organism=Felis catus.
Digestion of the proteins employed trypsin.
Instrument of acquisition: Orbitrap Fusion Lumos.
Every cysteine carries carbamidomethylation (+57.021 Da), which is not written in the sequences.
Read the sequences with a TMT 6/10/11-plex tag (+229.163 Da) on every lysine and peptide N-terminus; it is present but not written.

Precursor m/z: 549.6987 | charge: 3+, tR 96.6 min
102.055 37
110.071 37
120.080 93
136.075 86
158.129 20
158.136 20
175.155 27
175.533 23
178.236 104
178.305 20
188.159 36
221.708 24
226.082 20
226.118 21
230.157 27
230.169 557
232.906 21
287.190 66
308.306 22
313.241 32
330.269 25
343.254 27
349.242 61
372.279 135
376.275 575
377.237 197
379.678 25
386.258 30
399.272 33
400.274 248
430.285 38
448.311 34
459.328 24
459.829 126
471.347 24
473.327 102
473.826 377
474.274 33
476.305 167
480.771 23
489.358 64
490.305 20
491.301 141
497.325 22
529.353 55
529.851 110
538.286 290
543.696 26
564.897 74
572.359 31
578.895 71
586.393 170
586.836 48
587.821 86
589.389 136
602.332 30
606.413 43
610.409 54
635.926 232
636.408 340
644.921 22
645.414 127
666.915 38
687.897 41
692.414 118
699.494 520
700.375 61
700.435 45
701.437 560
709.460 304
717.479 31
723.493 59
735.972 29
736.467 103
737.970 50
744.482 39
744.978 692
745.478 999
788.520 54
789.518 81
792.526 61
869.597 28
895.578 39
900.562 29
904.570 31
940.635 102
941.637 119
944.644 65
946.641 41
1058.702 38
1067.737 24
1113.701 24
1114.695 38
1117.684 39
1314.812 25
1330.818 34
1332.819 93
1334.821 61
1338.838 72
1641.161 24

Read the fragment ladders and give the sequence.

The precursor sits at m/z 549.6987 with charge 3+, so the neutral mass is 1646.074 Da.

y series, C-terminal end first, starting from the mass of water plus a proton (19.018):
y1 376.275: +357.257 = K(+229.16)
y2 491.301: +115.026 = D
y4 701.437: +210.136 = a gap that may be L/I + P (this step gives no order)
y5 1058.702: +357.265 = K(+229.16)
Difference between MH+ and the last y ion: 588.38 = unidentified residues

b series, read from the N-terminus, starting from a proton (1.007):
b1 377.237: +376.230 = F with the terminal +229.16
b2 476.305: +99.068 = V
b3 589.389: +113.084 = L/I
b4 946.641: +357.252 = K(+229.16)

So far the sequence reads FVLK[210.136]DK, with masses in place of the unread parts. L is written for L/I.

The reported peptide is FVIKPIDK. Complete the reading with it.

Gap 210.136 -> PI (210.137)
The whole peptide comes to 1646.074 Da, against 1646.074 measured.

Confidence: confident, 99%
Annotation: 120.080 is immonium F, 230.169 is intact tag, 349.242 is a(1), 376.275 is y(1), 377.237 is b(1), 448.311 is a(2), 473.826 is b(4)(2+), 474.274 is y(2)-NH3, 476.305 is b(2), 491.301 is y(2), 529.851 is y(5)(2+), 543.696 is parent-H2O(3+), 578.895 is b(6)(2+), 586.393 is y(6)(2+), 589.389 is b(3), 635.926 is y(7)(2+), 636.408 is b(7)(2+), 701.437 is y(4), 946.641 is b(4), 1058.702 is y(5)